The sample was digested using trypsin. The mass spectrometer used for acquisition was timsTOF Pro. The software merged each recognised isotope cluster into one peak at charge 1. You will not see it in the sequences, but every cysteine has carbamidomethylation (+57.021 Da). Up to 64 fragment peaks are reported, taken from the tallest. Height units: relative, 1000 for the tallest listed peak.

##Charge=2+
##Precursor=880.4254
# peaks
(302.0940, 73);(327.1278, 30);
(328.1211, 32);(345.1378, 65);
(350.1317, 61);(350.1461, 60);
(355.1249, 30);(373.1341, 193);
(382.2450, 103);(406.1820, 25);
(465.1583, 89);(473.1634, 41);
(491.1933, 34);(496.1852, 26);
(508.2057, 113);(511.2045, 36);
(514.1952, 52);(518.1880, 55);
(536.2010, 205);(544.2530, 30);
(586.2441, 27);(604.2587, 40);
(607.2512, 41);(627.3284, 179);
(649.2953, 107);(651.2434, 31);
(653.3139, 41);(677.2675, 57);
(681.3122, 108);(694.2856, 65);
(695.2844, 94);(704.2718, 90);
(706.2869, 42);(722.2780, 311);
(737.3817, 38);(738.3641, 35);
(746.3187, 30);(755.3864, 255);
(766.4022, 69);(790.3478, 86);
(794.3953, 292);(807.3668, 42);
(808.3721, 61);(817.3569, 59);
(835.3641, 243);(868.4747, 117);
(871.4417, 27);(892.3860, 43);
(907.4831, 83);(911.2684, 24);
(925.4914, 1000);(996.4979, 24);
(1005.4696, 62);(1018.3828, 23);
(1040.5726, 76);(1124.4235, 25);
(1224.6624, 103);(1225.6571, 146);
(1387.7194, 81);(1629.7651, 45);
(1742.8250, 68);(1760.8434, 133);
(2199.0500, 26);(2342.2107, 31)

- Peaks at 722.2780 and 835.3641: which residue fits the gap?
  With a residue mass of 113.0841, leucine or isoleucine (L/I) matches the gap of 113.0861.

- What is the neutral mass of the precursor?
  1758.836 Da, from (m/z − 1.00728) × 2.

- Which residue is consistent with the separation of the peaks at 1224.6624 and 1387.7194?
  Gap of 163.0570 observed, consistent with residue mass 163.0633 for tyrosine (Y).

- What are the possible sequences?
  {"ADGEYWLGLQNMHLL": "high"}

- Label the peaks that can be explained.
  - 345.1378: a4
- 350.1317: GEY internal
- 355.1249: b4-H2O
- 373.1341: b4
- 382.2450: y3
- 465.1583: DGEY internal
- 508.2057: a5
- 511.2045: QNMH internal
- 518.1880: b5-H2O
- 536.2010: b5
- 627.3284: y5
- 694.2856: a6
- 704.2718: b6-H2O
- 722.2780: b6
- 738.3641: y6-NH3
- 755.3864: y6
- 807.3668: a7
- 817.3569: b7-H2O
- 835.3641: b7
- 868.4747: y7
- 892.3860: b8
- 925.4914: y8
- 1005.4696: b9
- 1224.6624: y10
- 1225.6571: y10 isotope
- 1387.7194: y11

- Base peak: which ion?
  m/z 925.4914 represents y8, namely the last 8 residues (GLQNMHLL), charge 1+.

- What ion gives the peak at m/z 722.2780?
  Ion: b6. m/z: 722.2780. Corresponds to the first 6 residues (ADGEYW), charge 1+.

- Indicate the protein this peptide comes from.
  Microfibril-associated glycoprotein 4 (MFAP4, P55083), residues 106 to 120.